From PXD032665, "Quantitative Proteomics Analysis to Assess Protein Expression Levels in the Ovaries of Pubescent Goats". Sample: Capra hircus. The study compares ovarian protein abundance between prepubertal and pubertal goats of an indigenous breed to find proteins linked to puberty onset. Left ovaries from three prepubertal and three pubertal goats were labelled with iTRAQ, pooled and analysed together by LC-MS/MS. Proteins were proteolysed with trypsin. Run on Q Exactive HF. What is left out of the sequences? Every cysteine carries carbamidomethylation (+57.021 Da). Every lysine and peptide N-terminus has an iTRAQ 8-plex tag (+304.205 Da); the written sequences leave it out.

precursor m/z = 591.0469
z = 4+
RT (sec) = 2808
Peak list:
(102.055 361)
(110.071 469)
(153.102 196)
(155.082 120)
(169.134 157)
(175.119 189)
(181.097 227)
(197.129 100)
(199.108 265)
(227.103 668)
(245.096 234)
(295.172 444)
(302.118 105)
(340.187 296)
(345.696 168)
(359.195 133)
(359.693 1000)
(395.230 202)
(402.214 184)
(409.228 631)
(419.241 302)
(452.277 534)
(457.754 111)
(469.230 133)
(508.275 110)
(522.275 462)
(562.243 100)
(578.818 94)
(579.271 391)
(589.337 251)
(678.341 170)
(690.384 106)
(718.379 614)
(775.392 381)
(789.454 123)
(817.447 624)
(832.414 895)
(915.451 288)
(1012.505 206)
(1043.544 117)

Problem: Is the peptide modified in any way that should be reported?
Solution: Yes, this peptide carries oxidation on M10.

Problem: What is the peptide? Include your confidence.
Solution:
1. FHEVPELEPM(ox)GPVCPFR | 99%

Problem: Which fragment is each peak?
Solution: {"b3++": 359.693, "y7+": 832.414, "internal PE": 227.103, "b4++": 409.228, "b4+": 817.447, "b3+": 718.379, "b1+": 452.277, "immonium H": 110.071, "b6++": 522.275, "b2++": 295.172, "y4+": 579.271, "y6+": 775.392, "immonium E": 102.055, "y3+": 419.241, "internal PEL": 340.187, "y8-CH4SO+": 915.451, "internal PE-CO": 199.108, "b2+": 589.337, "internal PM(ox)": 245.096, "y9-CH4SO+": 1012.505, "y1+": 175.119, "y3-NH3+": 402.214, "y5+": 678.341, "internal VP-CO": 169.134, "internal PELE": 469.230, "a4+": 789.454, "internal GP": 155.082, "b6+": 1043.544, "b5++": 457.754, "a3+": 690.384, "internal PM(ox)G": 302.118, "internal VP": 197.129, "y4-NH3+": 562.243, "b7++": 578.818}

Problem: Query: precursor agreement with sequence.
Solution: Calculated m/z 591.0473 implies an error of -0.6 ppm.

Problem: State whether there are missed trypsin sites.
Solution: Zero missed sites.